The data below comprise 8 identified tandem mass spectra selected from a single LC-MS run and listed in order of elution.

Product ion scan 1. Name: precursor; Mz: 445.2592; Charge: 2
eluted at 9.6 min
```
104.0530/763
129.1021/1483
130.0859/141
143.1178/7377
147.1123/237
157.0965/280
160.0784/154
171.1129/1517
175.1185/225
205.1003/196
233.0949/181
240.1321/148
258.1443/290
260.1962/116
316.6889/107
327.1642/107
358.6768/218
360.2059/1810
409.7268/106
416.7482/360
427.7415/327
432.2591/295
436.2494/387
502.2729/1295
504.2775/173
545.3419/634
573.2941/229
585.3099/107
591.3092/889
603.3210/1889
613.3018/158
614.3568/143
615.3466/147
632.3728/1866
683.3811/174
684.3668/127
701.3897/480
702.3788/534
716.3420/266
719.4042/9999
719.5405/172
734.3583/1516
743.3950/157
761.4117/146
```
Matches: {"GISSLREK": "99%"}
Calculated mass: 888.5029 Da; Share of listed intensity explained: 74%; Bonds covered: 7 of 7
Fragment assignments: 129.1021 = y1-18, 130.0859 = y1-17, 143.1178 = a2, 147.1123 = y1, 171.1129 = b2, 240.1321 = b3-18, 258.1443 = b3, 316.6889 = y5^2+, 327.1642 = b4-18, 360.2059 = y6^2+, 416.7482 = y7^2+, 432.2591 = y3, 436.2494 = precursor-18^2+, 545.3419 = y4, 614.3568 = b6, 615.3466 = y5-17, 632.3728 = y5, 701.3897 = y6-18, 702.3788 = y6-17, 719.4042 = y6, 743.3950 = b7
Looks chimeric with: GVMTGAQAR (2+, m/z 445.73): 157.0965 = b2, 175.1185 = y1, 502.2729 = y5, 603.3210 = y6, 716.3420 = b8, 734.3583 = y7

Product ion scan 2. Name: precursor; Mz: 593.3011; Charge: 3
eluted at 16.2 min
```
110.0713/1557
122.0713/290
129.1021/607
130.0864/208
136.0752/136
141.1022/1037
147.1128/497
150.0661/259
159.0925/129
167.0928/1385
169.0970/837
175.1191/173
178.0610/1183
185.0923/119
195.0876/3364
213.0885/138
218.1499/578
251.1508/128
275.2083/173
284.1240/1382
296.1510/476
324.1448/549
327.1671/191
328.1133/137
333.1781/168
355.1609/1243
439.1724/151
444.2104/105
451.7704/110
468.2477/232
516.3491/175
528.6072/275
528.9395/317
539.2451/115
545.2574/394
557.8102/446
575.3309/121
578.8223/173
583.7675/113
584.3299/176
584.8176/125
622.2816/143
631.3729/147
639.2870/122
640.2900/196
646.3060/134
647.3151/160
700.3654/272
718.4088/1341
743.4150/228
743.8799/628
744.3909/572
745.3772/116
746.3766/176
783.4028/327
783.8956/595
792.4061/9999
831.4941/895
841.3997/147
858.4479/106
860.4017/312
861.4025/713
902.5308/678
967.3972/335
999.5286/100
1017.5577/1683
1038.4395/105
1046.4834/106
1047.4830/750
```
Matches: {"GHPSAQWRDNALAQAR": "90%"}
Calculated mass: 1776.8768 Da; Share of listed intensity explained: 47%; Bonds covered: 6 of 15
Fragment assignments: 110.0713 = immonium H, 159.0925 = immonium W, 167.0928 = a2, 175.1191 = y1, 185.0923 = internal PS, 195.0876 = b2, 528.6072 = y14^3+, 528.9395 = y14^3+ 13C, 700.3654 = y12^2+, 743.4150 = y7, 743.8799 = y13^2+, 783.4028 = y14-18^2+, 783.8956 = y14-17^2+, 792.4061 = y14^2+, 858.4479 = y8
Looks chimeric with: HWDVTPDDAK (2+, m/z 592.27): 147.1128 = y1, 218.1499 = y2, 324.1448 = b2, 333.1781 = y3, 439.1724 = b3, 545.2574 = y5, 639.2870 = b5, 646.3060 = y6, 745.3772 = y7, 860.4017 = y8, 1046.4834 = y9

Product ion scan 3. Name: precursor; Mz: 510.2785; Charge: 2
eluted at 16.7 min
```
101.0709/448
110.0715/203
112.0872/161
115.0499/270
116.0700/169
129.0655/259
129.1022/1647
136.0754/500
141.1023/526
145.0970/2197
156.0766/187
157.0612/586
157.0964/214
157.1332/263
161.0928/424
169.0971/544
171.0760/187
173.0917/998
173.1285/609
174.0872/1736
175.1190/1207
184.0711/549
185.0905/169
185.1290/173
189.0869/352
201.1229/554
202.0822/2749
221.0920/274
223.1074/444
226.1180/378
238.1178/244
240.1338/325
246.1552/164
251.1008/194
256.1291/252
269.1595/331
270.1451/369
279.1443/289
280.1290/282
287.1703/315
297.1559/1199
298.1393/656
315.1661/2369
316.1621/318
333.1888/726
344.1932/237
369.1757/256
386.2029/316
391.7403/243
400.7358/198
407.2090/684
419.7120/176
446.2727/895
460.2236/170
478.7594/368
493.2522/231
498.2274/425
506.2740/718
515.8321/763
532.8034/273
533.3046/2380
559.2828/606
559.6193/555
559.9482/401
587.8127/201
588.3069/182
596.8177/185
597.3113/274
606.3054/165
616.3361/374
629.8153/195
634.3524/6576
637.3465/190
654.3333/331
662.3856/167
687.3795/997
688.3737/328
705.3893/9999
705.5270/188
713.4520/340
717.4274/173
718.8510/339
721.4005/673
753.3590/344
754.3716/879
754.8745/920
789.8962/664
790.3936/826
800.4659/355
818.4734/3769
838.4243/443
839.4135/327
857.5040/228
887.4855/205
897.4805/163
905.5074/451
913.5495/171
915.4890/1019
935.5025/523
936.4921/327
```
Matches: {"NSLATSISAR": "99%"}
Calculated mass: 1018.5407 Da; Share of listed intensity explained: 58%; Bonds covered: 9 of 9
Fragment assignments: 112.0872 = immonium R-17, 157.1332 = internal LA-28, 161.0928 = internal TS-28, 171.0760 = internal TS-18, 173.1285 = internal SL-28, 174.0872 = a2, 175.1190 = y1, 184.0711 = b2-18, 185.1290 = internal LA, 189.0869 = internal TS, 201.1229 = internal SL, 202.0822 = b2, 246.1552 = y2, 287.1703 = a3, 297.1559 = b3-18, 298.1393 = b3-17, 315.1661 = b3, 316.1621 = y3-17, 333.1888 = y3, 344.1932 = y7-18^2+, 369.1757 = b4-17, 386.2029 = b4, 400.7358 = y8-18^2+, 446.2727 = y4, 533.3046 = y5, 616.3361 = y6-18, 634.3524 = y6, 705.3893 = y7, 800.4659 = y8-18, 818.4734 = y8, 905.5074 = y9
Looks chimeric with: TATSPAAEDEKDVSKVTMR (4+, m/z 509.76): 173.0917 = b2, 407.2090 = y3, 506.2740 = y4, 721.4005 = y6, 935.5025 = y8

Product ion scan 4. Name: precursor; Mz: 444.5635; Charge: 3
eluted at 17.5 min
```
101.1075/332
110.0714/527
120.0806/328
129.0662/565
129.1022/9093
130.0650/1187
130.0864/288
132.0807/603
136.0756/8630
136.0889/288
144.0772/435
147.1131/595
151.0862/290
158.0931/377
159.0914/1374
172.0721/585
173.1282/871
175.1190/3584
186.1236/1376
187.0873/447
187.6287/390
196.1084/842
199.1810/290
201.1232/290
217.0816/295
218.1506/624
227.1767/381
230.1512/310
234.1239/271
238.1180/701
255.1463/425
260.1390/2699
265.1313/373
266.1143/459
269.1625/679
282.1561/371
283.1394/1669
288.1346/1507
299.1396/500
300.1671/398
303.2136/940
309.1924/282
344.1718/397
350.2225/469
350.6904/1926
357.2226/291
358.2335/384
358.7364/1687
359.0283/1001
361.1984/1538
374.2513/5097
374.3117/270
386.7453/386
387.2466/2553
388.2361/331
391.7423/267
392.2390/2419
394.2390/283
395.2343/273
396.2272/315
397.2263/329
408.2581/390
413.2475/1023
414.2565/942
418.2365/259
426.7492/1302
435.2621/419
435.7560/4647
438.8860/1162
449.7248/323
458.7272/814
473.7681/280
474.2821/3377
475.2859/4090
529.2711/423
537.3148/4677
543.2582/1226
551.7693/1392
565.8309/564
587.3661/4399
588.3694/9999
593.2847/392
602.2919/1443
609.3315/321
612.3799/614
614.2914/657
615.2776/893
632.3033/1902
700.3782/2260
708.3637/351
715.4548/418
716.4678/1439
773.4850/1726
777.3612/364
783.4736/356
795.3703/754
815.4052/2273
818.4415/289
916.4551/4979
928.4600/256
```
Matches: {"KTWTDYYAKR": "99%"}
Calculated mass: 1330.6670 Da; Share of listed intensity explained: 38%; Bonds covered: 9 of 9
Fragment assignments: 101.1075 = a1, 136.0756 = immonium Y, 158.0931 = y1-17, 159.0914 = immonium W, 175.1190 = y1, 187.6287 = y3^2+, 230.1512 = b2, 269.1625 = y4^2+, 303.2136 = y2, 350.6904 = y5^2+, 357.2226 = y3-17, 374.2513 = y3, 388.2361 = a3, 438.8860 = precursor-17^3+, 449.7248 = y7-18^2+, 458.7272 = y7^2+, 537.3148 = y4, 543.2582 = y8-17^2+, 551.7693 = y8^2+, 593.2847 = y9-18^2+, 602.2919 = y9^2+, 614.2914 = b5-18, 615.2776 = b5-17, 632.3033 = b5, 700.3782 = y5, 777.3612 = b6-18, 795.3703 = b6, 815.4052 = y6, 916.4551 = y7
Looks chimeric with: NGKLIWR (2+, m/z 443.77): 172.0721 = b2, 300.1671 = b3, 361.1984 = y2, 413.2475 = b4, 474.2821 = y3, 587.3661 = y4

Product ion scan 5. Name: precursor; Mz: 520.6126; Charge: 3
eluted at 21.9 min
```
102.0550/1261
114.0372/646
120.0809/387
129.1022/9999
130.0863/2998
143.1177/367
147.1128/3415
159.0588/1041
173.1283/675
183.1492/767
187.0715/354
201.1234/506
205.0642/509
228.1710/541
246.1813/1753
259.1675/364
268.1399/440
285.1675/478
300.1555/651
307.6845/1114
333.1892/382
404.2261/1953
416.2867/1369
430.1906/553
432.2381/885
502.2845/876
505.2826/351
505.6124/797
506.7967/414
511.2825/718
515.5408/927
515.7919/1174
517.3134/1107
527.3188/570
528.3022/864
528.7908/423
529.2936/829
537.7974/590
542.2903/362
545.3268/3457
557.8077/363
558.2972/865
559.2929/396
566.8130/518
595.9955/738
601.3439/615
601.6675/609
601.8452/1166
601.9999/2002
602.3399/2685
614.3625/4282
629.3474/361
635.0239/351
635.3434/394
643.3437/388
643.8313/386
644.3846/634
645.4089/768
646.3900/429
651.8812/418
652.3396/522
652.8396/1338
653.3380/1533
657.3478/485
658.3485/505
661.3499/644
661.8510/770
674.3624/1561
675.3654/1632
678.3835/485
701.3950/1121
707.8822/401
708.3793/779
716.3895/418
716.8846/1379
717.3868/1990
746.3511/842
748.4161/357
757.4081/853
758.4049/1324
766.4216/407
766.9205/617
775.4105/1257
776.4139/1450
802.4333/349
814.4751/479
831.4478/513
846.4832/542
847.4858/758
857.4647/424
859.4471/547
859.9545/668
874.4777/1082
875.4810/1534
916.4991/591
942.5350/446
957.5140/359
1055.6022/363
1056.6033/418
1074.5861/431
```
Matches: {"CTDGKLQLSPIAGTR": "90%"}
Calculated mass: 1558.8137 Da; Share of listed intensity explained: 14%; Bonds covered: 8 of 14
Fragment assignments: 205.0642 = b2, 307.6845 = y6^2+, 333.1892 = y3, 404.2261 = y4, 517.3134 = y5, 614.3625 = y6, 678.3835 = y13^2+, 701.3950 = y7, 746.3511 = b7, 814.4751 = y8, 859.4471 = b8, 942.5350 = y9
Looks chimeric with: QRFLETVKEGDKVEGIVK (4+, m/z 519.54): 147.1128 = y1, 246.1813 = y2, 285.1675 = b2, 416.2867 = y4, 432.2381 = b3, 545.3268 = y5, 674.3624 = b5, 775.4105 = b6, 874.4777 = b7

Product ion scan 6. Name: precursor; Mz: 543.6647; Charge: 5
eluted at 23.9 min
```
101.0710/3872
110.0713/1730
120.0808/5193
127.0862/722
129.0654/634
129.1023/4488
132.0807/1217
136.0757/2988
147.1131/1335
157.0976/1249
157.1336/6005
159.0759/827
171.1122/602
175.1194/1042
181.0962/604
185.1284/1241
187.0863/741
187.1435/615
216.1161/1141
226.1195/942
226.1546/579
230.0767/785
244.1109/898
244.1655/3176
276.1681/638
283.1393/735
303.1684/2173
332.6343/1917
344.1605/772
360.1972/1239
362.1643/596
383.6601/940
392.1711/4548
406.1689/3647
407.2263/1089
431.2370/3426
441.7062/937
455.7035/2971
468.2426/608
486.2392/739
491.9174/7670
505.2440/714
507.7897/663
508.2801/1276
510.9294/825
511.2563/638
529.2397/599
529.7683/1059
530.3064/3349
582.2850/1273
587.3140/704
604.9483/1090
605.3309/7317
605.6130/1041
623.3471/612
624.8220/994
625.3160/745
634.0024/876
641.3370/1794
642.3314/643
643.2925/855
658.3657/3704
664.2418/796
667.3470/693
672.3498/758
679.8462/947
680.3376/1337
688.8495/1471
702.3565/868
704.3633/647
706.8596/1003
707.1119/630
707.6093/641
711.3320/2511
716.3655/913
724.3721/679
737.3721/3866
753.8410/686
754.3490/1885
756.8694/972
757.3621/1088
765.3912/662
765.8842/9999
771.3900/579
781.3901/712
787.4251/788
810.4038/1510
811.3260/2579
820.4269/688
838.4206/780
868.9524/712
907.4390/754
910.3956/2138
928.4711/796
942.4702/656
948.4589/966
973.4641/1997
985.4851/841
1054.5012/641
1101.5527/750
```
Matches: {"HSHMNGFVFNGQRPLDGSQPTYPK": "99%"}
Calculated mass: 2713.2820 Da; Share of listed intensity explained: 33%; Bonds covered: 12 of 23
Fragment assignments: 101.0710 = immonium Q, 110.0713 = immonium H, 120.0808 = immonium F, 129.1023 = y1-18, 136.0757 = immonium Y, 147.1131 = y1, 226.1546 = y2-18, 244.1655 = y2, 303.1684 = y5^2+, 332.6343 = b6^2+, 362.1643 = b3, 406.1689 = b7^2+, 407.2263 = y3, 455.7035 = b8^2+, 508.2801 = y4, 529.2397 = b9^2+, 587.3140 = y5-18, 605.3309 = y5, 679.8462 = y12^2+, 716.3655 = y6-17, 811.3260 = b7, 820.4269 = y7, 910.3956 = b8

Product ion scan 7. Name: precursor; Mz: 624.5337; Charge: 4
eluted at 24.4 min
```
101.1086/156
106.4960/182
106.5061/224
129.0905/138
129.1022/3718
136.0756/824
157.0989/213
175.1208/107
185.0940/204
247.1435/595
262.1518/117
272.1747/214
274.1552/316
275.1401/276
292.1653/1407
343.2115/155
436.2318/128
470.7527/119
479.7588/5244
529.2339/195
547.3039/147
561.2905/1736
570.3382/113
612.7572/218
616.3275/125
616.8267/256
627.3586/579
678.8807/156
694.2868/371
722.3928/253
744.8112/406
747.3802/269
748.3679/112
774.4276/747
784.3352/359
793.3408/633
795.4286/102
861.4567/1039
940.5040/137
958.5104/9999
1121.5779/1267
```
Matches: {"GIHQPDVYPTYSEQDAERCMR": "90%"}
Calculated mass: 2494.1005 Da; Share of listed intensity explained: 10%; Bonds covered: 7 of 20
Fragment assignments: 136.0756 = immonium Y, 175.1208 = y1, 436.2318 = b4, 529.2339 = y13^3+, 612.7572 = y10^2+, 694.2868 = y11^2+, 744.8112 = y12^2+, 747.3802 = b7, 784.3352 = y13-18^2+, 793.3408 = y13^2+
Looks chimeric with: KYPSFGNLAPR (2+, m/z 625.34): 272.1747 = y2, 292.1653 = b2, 343.2115 = y3, 570.3382 = y5, 627.3586 = y6, 774.4276 = y7, 861.4567 = y8, 958.5104 = y9, 1121.5779 = y10

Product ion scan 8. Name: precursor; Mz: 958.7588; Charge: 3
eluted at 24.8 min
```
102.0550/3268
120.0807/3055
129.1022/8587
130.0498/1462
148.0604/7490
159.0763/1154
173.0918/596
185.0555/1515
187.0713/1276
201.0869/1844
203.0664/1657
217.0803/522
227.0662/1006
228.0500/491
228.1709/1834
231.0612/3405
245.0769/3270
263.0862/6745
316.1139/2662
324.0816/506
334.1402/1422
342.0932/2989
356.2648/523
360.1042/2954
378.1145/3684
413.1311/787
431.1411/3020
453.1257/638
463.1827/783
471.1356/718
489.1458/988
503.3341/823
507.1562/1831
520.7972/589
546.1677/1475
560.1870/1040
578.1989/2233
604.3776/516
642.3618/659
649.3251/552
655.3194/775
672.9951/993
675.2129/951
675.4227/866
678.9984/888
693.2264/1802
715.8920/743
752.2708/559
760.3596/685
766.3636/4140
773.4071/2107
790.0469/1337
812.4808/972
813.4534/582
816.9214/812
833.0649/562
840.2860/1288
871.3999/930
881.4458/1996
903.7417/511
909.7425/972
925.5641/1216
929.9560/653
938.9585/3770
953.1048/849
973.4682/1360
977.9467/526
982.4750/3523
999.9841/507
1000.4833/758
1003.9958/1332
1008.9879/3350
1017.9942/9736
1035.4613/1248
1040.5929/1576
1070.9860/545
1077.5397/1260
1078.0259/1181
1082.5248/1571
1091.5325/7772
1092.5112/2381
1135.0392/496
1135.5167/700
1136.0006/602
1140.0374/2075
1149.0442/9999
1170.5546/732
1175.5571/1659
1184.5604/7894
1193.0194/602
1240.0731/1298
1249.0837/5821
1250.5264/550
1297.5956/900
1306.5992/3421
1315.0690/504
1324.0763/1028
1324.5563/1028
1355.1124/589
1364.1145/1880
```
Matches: {"VKKFTAHLDKDFDSEDSAFDAEDDE": "99%"}
Calculated mass: 2873.2515 Da; Share of listed intensity explained: 76%; Bonds covered: 22 of 24
Fragment assignments: 102.0550 = immonium E, 120.0807 = immonium F, 130.0498 = y1-18, 148.0604 = y1, 159.0763 = internal SA, 173.0918 = internal TA, 185.0555 = internal DS-18, 187.0713 = internal DA, 201.0869 = internal AE, 203.0664 = internal DS, 217.0803 = internal SE, 228.1709 = b2, 231.0612 = internal DD, 245.0769 = y2-18, 263.0862 = y2, 316.1139 = internal DAE, 334.1402 = internal AFD, 356.2648 = b3, 360.1042 = y3-18, 378.1145 = y3, 431.1411 = internal DAED, 463.1827 = internal FDAE, 489.1458 = y4-18, 503.3341 = b4, 507.1562 = y4, 520.7972 = b9^2+, 560.1870 = y5-18, 578.1989 = y5, 604.3776 = b5, 642.3618 = b11^2+, 675.2129 = y6-18, 675.4227 = b6, 693.2264 = y6, 715.8920 = b12^2+, 773.4071 = b13^2+, 812.4808 = b7, 816.9214 = b14^2+, 840.2860 = y7, 881.4458 = b15^2+, 925.5641 = b8, 929.9560 = b16-18^2+, 938.9585 = b16^2+, 973.4682 = b17-18^2+, 982.4750 = b17^2+, 1008.9879 = b18-18^2+, 1017.9942 = b18^2+, 1040.5929 = b9, 1082.5248 = b19-18^2+, 1091.5325 = b19^2+, 1140.0374 = b20-18^2+, 1149.0442 = b20^2+, 1175.5571 = b21-18^2+, 1184.5604 = b21^2+, 1240.0731 = b22-18^2+, 1249.0837 = b22^2+, 1297.5956 = b23-18^2+, 1306.5992 = b23^2+, 1315.0690 = y23-18^2+, 1355.1124 = b24-18^2+, 1364.1145 = b24^2+

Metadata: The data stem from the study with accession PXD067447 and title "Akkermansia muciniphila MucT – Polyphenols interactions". The biological source of the sample is Akkermansia muciniphila ATCC BAA-835. Protease for the digest: trypsin. Mass spectrometer: Orbitrap Exploris 480. Fragmentation method: HCD.